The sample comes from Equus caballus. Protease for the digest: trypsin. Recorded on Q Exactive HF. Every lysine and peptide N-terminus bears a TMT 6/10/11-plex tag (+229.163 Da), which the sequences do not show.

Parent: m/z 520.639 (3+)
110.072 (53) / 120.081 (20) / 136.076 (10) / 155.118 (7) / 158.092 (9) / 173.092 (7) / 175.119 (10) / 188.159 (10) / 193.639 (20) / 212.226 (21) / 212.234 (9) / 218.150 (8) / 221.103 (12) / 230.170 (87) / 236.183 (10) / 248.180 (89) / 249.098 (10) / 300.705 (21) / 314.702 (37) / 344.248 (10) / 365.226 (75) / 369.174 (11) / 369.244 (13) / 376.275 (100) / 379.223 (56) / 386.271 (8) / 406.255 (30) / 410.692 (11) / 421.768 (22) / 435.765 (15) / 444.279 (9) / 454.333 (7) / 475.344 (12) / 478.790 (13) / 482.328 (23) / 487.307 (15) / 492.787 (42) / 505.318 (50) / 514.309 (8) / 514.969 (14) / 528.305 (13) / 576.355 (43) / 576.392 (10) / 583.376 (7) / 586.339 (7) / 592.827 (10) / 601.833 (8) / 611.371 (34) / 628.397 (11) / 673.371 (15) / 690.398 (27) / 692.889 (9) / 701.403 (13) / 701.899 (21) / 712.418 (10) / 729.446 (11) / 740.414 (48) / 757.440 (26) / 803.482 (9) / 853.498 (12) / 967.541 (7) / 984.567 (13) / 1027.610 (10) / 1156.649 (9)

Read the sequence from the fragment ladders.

A neutral mass of 1558.895 Da follows from the precursor at m/z 520.639 with charge 3+.

For the y series, read from the C-terminus and start from water plus a proton (19.018):
y1 376.275: +357.257 = K(+229.16)
y2 505.318: +129.043 = E
y3 576.355: +71.037 = A
y4 690.398: +114.043 = N
y5 803.482: +113.084 = L/I
Delta (MH+ - last y): 756.42 = a gap (residues unknown)

Reading from the N-terminal end, the b series starts at a proton (1.007):
b1 386.271: +385.264 = R with the terminal +229.16
b3 628.397: +242.126 = a gap (could be E + L/I, in either order)
b4 757.440: +129.043 = E
b6 984.567: +227.127 = a gap (could be A + R, or L/I + N, or Q + V, in either order)
What is left from the last b ion to MH+ less water: 557.32 = a gap (residues unknown)

Partial sequence: R<242.126>ELNAEK. L = Leu or Ile.

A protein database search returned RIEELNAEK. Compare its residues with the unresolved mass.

242.126: IE, 242.127 by calculation
The whole peptide comes to 1558.908 Da, against 1558.895 measured.

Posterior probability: 99%
Matched peaks:
- 193.639: b1++
- 230.170: whole tag
- 314.702: b3++
- 376.275: y1
- 379.223: b4++
- 386.271: b1
- 435.765: b5++
- 482.328: b2-NH3
- 487.307: y2-H2O
- 492.787: b6++
- 505.318: y2
- 514.969: precursor-NH3+++
- 528.305: b7++
- 576.355: y3
- 592.827: b8++
- 611.371: b3-NH3
- 628.397: b3
- 673.371: y4-NH3
- 690.398: y4
- 729.446: a4
- 740.414: b4-NH3
- 757.440: b4
- 803.482: y5
- 853.498: b5-NH3
- 967.541: b6-NH3
- 984.567: b6
- 1156.649: y8-H2O